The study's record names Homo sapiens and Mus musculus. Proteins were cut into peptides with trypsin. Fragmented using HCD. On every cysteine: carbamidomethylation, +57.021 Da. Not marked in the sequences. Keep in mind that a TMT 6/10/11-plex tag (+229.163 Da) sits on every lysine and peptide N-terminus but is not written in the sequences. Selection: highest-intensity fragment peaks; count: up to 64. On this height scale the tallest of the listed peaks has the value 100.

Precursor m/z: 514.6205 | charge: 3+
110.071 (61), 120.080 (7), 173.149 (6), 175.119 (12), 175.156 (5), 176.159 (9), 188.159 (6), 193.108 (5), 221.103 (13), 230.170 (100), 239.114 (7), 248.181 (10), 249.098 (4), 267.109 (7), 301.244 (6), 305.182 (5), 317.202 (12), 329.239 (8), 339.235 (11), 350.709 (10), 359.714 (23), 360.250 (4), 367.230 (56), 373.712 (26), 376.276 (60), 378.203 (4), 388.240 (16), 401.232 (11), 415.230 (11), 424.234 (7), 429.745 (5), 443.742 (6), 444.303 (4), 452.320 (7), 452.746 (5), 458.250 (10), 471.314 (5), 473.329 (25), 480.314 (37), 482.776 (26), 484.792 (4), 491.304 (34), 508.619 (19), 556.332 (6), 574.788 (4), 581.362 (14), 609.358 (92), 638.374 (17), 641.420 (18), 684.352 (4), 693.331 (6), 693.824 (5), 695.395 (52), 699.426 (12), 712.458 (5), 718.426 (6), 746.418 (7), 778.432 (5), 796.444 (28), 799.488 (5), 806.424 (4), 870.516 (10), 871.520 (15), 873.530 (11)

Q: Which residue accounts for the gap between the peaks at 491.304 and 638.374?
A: A difference of 147.070 is observed; it matches phenylalanine (F), residue mass 147.068.

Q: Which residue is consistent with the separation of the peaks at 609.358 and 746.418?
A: For a gap of 137.060, the match is histidine (H), with residue mass 137.059.

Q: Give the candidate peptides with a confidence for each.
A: HLEHTGFDK (confidence 99%)

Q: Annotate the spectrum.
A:
110.071 → Imm-H
120.080 → Imm-F
221.103 → int(HT-H2O)
230.170 → cleaved tag
239.114 → int(HT)
249.098 → int(EH-H2O)
267.109 → int(EH)
305.182 → b3²⁺
339.235 → a1
367.230 → b1
373.712 → b4²⁺
376.276 → y1
415.230 → b5-H2O²⁺
424.234 → b5²⁺
443.742 → b6-H2O²⁺
452.320 → a2
452.746 → b6²⁺
458.250 → y6-H2O²⁺
480.314 → b2
491.304 → y2
508.619 → precursor-H2O³⁺
574.788 → b8-H2O²⁺
581.362 → a3
609.358 → b3
638.374 → y3
695.395 → y4
718.426 → a4
746.418 → b4
778.432 → y5-H2O
796.444 → y5

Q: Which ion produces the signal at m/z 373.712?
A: For m/z 373.712, the assignment is b4²⁺: the first 4 residues (HLEH), charge 2+.